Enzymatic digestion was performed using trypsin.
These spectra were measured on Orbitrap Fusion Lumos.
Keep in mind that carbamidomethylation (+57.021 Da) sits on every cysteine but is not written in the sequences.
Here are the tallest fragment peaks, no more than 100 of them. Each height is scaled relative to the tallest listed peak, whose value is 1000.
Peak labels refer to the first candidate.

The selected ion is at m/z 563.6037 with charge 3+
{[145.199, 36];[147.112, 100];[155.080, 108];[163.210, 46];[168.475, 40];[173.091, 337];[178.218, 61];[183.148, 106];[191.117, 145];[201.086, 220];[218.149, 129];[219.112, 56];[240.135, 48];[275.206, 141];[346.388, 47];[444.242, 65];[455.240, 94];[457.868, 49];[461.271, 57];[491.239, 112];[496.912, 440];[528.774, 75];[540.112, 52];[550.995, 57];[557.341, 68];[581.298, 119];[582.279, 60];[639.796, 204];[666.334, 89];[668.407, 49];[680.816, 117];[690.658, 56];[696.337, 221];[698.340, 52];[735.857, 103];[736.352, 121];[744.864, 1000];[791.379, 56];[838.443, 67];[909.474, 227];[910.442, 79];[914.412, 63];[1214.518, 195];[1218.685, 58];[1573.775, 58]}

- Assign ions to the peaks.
  147.112	y1
275.206	y2
461.271	y4
791.379	y7
582.279	y10(2+)
639.796	y11(2+)
696.337	y12(2+)
744.864	y13(2+)
496.912	y13(3+)
201.086	b2
444.242	y4-NH3
735.857	y13-H2O(2+)
736.352	y13-NH3(2+)
173.091	a2
698.340	int. PIDRSE

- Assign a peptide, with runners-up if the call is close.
  AEPIDRSESENGEKK
Assignment confidence: near certain